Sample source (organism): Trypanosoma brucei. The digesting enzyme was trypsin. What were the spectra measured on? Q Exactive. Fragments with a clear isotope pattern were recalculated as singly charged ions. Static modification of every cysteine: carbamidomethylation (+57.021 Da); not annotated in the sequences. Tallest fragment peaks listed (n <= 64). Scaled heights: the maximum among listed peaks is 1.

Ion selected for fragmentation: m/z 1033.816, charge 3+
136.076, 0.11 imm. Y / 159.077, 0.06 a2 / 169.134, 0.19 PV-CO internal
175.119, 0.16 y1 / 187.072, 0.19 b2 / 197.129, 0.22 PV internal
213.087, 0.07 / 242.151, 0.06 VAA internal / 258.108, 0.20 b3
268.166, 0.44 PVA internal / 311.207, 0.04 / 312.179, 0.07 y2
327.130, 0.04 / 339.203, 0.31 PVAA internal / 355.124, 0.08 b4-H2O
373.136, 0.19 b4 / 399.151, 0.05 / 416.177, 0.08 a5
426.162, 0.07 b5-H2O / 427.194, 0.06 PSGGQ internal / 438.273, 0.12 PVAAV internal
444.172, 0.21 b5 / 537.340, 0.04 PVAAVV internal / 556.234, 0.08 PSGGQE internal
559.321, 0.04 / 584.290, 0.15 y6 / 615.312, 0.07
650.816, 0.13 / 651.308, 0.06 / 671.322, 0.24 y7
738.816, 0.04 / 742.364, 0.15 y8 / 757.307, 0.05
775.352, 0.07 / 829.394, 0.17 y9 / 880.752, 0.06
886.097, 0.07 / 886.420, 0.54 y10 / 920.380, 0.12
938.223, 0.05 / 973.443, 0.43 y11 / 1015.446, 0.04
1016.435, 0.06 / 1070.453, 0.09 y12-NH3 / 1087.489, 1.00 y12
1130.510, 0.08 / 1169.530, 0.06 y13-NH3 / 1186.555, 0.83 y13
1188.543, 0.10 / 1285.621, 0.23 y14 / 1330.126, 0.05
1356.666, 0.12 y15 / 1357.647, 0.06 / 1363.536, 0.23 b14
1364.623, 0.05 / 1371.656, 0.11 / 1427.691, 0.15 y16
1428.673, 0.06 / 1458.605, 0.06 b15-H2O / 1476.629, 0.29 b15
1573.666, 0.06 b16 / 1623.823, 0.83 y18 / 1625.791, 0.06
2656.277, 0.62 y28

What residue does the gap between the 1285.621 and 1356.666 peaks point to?
The peaks are 71.045 apart, matching alanine (A) with residue mass 71.037.

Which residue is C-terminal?
Arginine [R].

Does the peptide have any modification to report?
No reportable modification.

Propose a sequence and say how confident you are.
GEADAPSGGQESNYLPVAAVVNSGSASGSGAHR
Confidence: high, 99%

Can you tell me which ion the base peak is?
m/z 1087.489 is labelled y12, which refers to the last 12 residues (NSGSASGSGAHR), charge 1+.

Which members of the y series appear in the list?
y1, y2, y6, y7, y8, y9, y10, y11, y12, y13, y14, y15, y16, y18 and y28.